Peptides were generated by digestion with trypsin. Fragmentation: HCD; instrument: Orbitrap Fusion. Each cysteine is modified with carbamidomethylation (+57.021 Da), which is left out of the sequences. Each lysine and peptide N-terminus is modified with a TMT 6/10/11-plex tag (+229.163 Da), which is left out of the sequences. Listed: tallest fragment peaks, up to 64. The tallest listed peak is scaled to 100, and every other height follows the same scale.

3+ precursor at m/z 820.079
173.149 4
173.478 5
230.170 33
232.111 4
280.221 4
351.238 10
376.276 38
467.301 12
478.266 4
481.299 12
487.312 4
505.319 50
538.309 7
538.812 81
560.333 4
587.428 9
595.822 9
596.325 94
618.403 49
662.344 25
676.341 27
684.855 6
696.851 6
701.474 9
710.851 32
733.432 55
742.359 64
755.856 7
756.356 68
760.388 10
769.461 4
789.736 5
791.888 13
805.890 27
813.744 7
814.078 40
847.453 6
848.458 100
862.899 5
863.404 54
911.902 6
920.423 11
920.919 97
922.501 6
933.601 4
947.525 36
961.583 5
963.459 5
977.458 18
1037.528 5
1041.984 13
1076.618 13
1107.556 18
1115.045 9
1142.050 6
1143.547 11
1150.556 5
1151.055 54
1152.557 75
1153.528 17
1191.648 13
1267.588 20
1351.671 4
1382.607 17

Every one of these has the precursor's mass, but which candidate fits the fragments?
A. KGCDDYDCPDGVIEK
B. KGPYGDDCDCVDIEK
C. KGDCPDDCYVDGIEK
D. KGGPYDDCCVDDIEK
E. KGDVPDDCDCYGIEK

D
Matching the b and y ions to the spectrum gives 7 for A, 20 for B, 7 for C, 26 for D and 7 for E.

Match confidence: high, 99%
Ion assignments:
848.46,y5
920.92,b12++
596.33,b7++
538.81,b6++
756.36,b9++
733.43,y4
863.40,b11++
505.32,y2
618.40,y3
814.08,precursor-H2O+++
376.28,y1
947.53,y6
230.17,intact tag
676.34,b8++
805.89,b10++
1267.59,y8
977.46,b13++
1107.56,y7
1382.61,y9
1076.62,b6
1191.65,b7
1041.98,b14++
481.30,b5++
351.24,b3++
587.43,b1
701.47,b3
961.58,b5
487.31,y2-H2O
1351.67,b8